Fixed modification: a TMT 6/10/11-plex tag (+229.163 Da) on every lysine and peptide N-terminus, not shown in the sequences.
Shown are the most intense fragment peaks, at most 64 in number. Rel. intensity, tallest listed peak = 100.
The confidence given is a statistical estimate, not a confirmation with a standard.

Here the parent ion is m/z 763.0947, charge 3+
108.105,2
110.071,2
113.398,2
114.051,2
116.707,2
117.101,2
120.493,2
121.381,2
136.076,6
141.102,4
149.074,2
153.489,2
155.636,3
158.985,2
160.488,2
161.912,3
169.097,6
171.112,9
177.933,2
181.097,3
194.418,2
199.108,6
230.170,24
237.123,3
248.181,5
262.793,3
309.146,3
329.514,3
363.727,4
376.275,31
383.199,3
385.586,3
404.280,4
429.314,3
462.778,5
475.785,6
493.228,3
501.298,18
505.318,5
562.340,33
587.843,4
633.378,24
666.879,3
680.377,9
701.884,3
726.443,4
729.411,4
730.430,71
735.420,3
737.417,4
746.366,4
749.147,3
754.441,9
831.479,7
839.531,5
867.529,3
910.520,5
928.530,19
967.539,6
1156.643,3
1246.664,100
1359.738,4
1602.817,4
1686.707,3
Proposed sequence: RDPGVITYDLPTPAGEK (confident, 99%)
Chemical formula: C97[13C]8H169N23[15N]2O31; Matched intensity: 79%; Bond coverage: 12 of 16; Order not shown by the fragments: R1-D2, P3-V5, T7-Y8
Assignments: 1246.664 [b9]; 730.430 [y5]; 562.340 [y3]; 376.275 [y1]; 633.378 [y4]; 230.170 [whole tag]; 928.530 [y7]; 501.298 [b2]; 171.112 [internal PT-CO]; 754.441 [b5]; 680.377 [b10²⁺]; 831.479 [y6]; 199.108 [internal PT]; 136.076 [Imm-Y]; 169.097 [internal PA]; 475.785 [b7-H2O²⁺]; 505.318 [y2]; 839.531 [a6]; 910.520 [y7-H2O]; 141.102 [internal PA-CO]; 1359.738 [b10]; 737.417 [b5-NH3]; 726.443 [a5]; 867.529 [b6]; 181.097 [internal PT-H2O]; 1156.643 [y9]; 493.228 [internal ITYD]

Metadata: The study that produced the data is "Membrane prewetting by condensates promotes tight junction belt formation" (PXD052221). Derived from Canis lupus familiaris. Conditions of this sample: strain: MDCK-II. Digestion enzyme: trypsin. Data acquired on Orbitrap Fusion Lumos.